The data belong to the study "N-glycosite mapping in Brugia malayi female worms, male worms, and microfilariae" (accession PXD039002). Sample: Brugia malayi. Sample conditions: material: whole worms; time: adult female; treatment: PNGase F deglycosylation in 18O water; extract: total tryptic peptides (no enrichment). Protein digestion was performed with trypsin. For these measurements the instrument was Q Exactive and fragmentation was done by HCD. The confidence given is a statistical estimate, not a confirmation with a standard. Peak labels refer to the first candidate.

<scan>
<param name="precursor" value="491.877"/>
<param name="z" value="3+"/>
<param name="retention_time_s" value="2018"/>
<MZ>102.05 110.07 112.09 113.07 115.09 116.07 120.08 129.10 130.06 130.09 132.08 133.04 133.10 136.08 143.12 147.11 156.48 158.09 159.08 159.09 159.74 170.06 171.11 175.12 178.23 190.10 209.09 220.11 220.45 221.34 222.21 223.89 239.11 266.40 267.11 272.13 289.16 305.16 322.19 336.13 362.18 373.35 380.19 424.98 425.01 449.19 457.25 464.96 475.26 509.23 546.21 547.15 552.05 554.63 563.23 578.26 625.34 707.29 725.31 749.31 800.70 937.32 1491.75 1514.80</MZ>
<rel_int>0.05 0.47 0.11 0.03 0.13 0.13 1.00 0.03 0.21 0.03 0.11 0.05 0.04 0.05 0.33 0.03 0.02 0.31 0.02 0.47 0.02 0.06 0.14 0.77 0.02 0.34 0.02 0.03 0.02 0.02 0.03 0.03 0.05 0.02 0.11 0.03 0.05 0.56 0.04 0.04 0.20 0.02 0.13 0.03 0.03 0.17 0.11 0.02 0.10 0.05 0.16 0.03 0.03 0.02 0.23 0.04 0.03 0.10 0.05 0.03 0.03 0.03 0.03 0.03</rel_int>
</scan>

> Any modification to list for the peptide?
Yes, report carbamidomethylation on C9.

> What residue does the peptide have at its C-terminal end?
R, that is, arginine.

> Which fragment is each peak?
  175.12 y1
  159.09 immonium W
  110.07 immonium H
  158.09 y1-NH3
  563.23 y4
  362.18 b3-H2O
  449.19 y3
  546.21 y4-NH3
  380.19 b3
  112.09 immonium R-NH3
  267.11 int(HE)
  707.29 b6-H2O
  102.05 a1
  133.04 immonium C(cam)
  725.31 b6
  289.16 y2
  509.23 b4
  239.11 int(HE-CO)
  578.26 b5-H2O
  749.31 y5
  272.13 y2-NH3

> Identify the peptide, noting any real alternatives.
ELHESEWNC[Carbamidomethyl]NR, probability 99%

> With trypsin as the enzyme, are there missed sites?
It has none.

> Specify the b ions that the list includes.
b3, b4 and b6.

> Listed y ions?
y1, y2, y3, y4 and y5.

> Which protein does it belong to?
Fibronectin type III domain containing protein (Bm4801, A0A4E9F3V9), residues 1216 to 1226.